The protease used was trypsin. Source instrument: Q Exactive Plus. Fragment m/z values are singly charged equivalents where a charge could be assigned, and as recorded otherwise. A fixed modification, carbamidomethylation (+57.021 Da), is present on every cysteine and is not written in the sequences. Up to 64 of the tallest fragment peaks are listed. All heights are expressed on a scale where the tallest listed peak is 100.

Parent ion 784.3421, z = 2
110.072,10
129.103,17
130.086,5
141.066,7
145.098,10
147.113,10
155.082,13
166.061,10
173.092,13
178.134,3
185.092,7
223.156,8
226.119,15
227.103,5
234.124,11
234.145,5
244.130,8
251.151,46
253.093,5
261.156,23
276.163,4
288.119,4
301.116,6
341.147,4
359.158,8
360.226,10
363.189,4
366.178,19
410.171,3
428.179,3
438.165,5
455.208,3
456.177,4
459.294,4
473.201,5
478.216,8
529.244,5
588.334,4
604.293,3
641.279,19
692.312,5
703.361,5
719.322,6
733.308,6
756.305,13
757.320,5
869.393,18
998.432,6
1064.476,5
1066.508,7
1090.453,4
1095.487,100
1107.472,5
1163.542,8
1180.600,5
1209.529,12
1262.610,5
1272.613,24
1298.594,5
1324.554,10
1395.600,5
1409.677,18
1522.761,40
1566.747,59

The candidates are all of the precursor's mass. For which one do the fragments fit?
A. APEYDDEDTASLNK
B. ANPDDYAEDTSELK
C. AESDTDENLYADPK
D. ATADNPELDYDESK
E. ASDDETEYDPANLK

The peptide is ATADNPELDYDESK (D).

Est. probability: 0.99
Labelled peaks: {"y9": 1095.49, "y5": 641.28, "y7": 869.39, "y1-H2O": 129.10, "b3-H2O": 226.12, "y6": 756.31, "b2-H2O": 155.08, "b2": 173.09, "y10": 1209.53, "y1": 147.11, "a2": 145.10, "y11": 1324.55, "b4": 359.16, "y4": 478.22, "b3": 244.13, "int(ADN)": 301.12, "y8": 998.43, "int(PELDYD)": 733.31, "int(PE)": 227.10, "y12": 1395.60, "y1-NH3": 130.09, "b5": 473.20, "y2": 234.15, "b4-H2O": 341.15, "y3": 363.19, "b5-NH3": 456.18, "int(TAD)": 288.12}